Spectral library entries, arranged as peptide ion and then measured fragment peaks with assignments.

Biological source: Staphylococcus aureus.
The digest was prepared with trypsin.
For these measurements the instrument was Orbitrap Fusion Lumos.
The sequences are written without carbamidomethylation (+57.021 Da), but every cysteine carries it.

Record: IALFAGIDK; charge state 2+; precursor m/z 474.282
120.081 76 imm. F
129.102 42 y1-H2O
130.086 14 y1-NH3
143.118 17 int GI-CO
147.113 69 y1
157.133 533 a2
171.112 11 int GI
175.119 19
185.128 561 b2
191.118 17 int FA-CO
197.129 14
214.154 12
215.138 17
219.113 39 int FA
226.119 23
229.119 18 int ID
233.165 152 int LF-CO
242.150 41 int AGI
244.128 49 y2-H2O
253.191 36
261.160 111 int LF
262.140 318 y2
276.134 143 int FAG
286.140 39 int GID
287.175 20
298.212 53 b3
313.187 16
332.198 121 int ALF
340.805 10
344.193 14
347.172 19
355.233 22
357.177 97 int AGID
361.224 125
375.226 105 y3
389.219 176 int LFAG
400.261 29
403.236 28 int ALFA
415.235 21
426.269 11
432.247 418 y4
452.165 12
460.255 126
485.272 26 y5-H2O
502.301 72
503.283 719 y5
545.345 42 a6
573.341 26 b6
617.328 20
632.335 18 y6-H2O
650.351 945 y6
706.389 85
745.428 17 y7-H2O
763.434 999 y7
834.471 956 y8
Posterior probability: 0.99

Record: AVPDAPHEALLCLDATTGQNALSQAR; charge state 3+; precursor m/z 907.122
133.042 33 imm. C(cam)
143.117 154 a2
171.112 44 b2
175.118 40 y1
185.091 29 int PD-CO
213.086 39 int PD
229.119 15 int LD
235.118 18 int PH
246.126 30 int LC-CO
246.155 43 y2
270.108 12
274.121 39 int LC
284.123 35 int PDA
287.135 14 int TGQ
364.160 16 int PHE
374.214 47 y3
387.207 13 int LLC
389.148 79 int CLD
402.207 19
435.201 24 int APHE
444.221 19 y4-NH3
460.187 13 int CLDA
461.246 214 y4
472.218 19
502.232 22 int LCLD
518.235 28 int PDAPH
548.284 31 int PHEAL
573.261 12
574.330 150 y5
609.307 13 y12++
619.298 12
645.368 147 y6
647.279 72 int PDAPHE
657.815 15 y13-H2O++
661.367 30 int PHEALL
688.341 17 b7
718.315 131
732.402 13
742.379 15 y7-NH3
752.857 15
759.412 281 y7
803.404 21
817.384 23 b8
821.386 18
831.400 258
844.412 13
847.429 17
870.442 23 y8-NH3
887.469 128 y8
888.453 71
889.437 19
916.483 17
927.468 82 y9-NH3
944.489 999 y9
1001.506 112 b10
1013.505 129
1015.523 15
1028.514 50 y10-NH3
1045.539 540 y10
1049.502 40
1076.523 91 y20-NH3++
1104.519 274
1110.563 35
1114.591 100 b11
1120.549 58
1125.037 12 y21-NH3++
1126.583 16
1128.575 19 y11-H2O
1129.560 48 y11-NH3
1146.585 398 y11
1183.603 42
1199.613 30 y12-H2O
1217.619 265 y12
1219.606 24
1266.632 16
1267.109 16
1275.629 84
1314.647 32 y13-H2O
1315.637 57 y13-NH3
1332.641 785 y13
1387.698 41 b13
1403.667 144
1445.735 74 y14
1486.694 97
1502.727 38 b14
1504.710 26
1505.738 12
1569.739 37
1573.779 32 b15
1587.731 17
1587.759 36 y15-H2O
1605.767 92 y15
1718.830 19 y16
1719.866 15
1830.892 18
1901.947 19
1975.901 35
2513.216 39
2547.216 98
2550.231 55
Posterior probability: 0.99

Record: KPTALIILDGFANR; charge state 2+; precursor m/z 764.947
129.103 68
175.119 80 y1
178.270 104
181.096 73
226.154 328 b2
252.133 61 int PTA-H2O
270.144 112 int PTA
383.227 170 int PTAL
494.282 75
496.314 153 int PTALI
511.324 114 b5
564.289 519 y5
579.784 82
624.404 84 b6
679.315 174 y6
789.436 128
792.401 295 y7
888.481 133
905.483 999 y8
959.549 102
988.642 104
1016.560 156
1018.567 658 y9
1019.558 133
1087.589 189
1131.653 606 y10
1202.689 356 y11
1216.598 145
1285.729 205 y12-H2O
1303.739 679 y12
1400.791 863 y13
1528.887 656 p
Posterior probability: 0.99